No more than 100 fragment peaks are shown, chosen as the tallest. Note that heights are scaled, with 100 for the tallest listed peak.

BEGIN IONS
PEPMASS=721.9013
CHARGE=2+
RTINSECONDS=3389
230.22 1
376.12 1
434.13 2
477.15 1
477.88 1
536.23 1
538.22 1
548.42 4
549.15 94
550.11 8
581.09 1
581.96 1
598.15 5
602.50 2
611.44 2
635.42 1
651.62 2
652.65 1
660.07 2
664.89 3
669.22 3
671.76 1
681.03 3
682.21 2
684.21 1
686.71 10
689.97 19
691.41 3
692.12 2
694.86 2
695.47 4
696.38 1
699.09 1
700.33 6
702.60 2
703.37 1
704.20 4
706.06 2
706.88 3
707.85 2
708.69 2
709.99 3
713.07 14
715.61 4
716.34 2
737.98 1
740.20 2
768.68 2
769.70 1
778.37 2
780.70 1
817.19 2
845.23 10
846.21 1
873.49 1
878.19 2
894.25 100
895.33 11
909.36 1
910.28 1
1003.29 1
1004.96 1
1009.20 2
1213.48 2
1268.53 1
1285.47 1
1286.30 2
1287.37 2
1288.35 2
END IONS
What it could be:
- [TMT6plex]-GFDPAQPLNVR: very likely
Calculated mass: 1441.7881 Da
Error: -0.0 ppm
Share of listed intensity explained: 64%
Backbone bonds with an ion: 3 of 10
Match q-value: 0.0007
Species: Mus musculus
Measured neutral mass: 1441.788 Da
Residues whose order the peaks leave open: G1-F2, P4-Q6, P7-R11
Peak identities:
ion	m/z
b2	434.13
b3	549.15
b3 iso1	550.11
y5	598.15
precursor-H2O(2+)	713.07
b6	845.23
b6 iso1	846.21
y8	894.25
y8 iso1	895.33

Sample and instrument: Sample from Mus musculus. Enzymatic digestion was performed using trypsin. For these spectra the fragmentation method was CID. Expect fragment mass errors of up to 0.5 m/z.